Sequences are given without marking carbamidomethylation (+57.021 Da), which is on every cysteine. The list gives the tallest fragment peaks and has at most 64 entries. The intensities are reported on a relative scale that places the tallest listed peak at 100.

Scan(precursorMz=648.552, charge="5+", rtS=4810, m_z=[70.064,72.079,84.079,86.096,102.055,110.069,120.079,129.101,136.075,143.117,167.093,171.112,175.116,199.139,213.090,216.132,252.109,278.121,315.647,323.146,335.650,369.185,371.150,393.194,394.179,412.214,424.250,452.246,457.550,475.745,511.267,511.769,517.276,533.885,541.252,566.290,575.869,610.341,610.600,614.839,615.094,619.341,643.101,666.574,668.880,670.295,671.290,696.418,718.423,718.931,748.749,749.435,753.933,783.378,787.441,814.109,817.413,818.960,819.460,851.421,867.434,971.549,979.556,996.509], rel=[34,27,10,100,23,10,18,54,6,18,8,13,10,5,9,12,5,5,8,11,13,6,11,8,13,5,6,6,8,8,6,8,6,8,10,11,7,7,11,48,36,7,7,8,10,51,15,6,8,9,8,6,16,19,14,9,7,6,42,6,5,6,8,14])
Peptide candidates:
- HNAAFELPDASKPPGTVAIVLKPGYVLYDR (probable)
Modifications: none
Calculated monoisotopic mass: 3237.7186 Da
Matched intensity: 55%
Bonds covered: 13 of 29
From protein: Mitochondrial pyruvate carrier (L484_012453, W9R8X9)
Location: 355-384
Precursor neutral mass: 3237.724 Da
Order not shown by the fragments: H1-N2, P8-D9, A10-K12, P13-T16, I19-V26, L27-D29
Fragment ions: 175.116 [y(1)], 566.290 [y(4)], 718.423 [y(12)++], 753.933 [y(13)++], 979.556 [y(18)++], 748.749 [y(21)+++], 819.460 [y(23)+++], 252.109 [b(2)], 323.146 [b(3)], 394.179 [b(4)], 541.252 [b(5)], 670.295 [b(6)], 335.650 [b(6)++], 783.378 [b(7)], 817.413 [b(16)++], 867.434 [y(7)-H2O], 143.117 [internal VA-CO], 171.112 [internal VA], 216.132 [internal SK], 70.064 [imm(P)], 72.079 [imm(V)], 86.096 [imm(L/I)], 102.055 [imm(E)], 110.069 [imm(H)], 120.079 [imm(F)], 136.075 [imm(Y)], 718.931 [y(12)++ iso1]

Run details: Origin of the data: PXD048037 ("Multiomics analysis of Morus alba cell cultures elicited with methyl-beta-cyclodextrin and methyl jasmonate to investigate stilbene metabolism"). The origin of the sample is Morus alba. Conditions of this sample: material: suspension culture cells; extract: total protein, phenol extraction, tryptic digest. Protease: trypsin. Precursors were fragmented using CID; instrument: 6550 iFunnel Q-TOF LC/MS.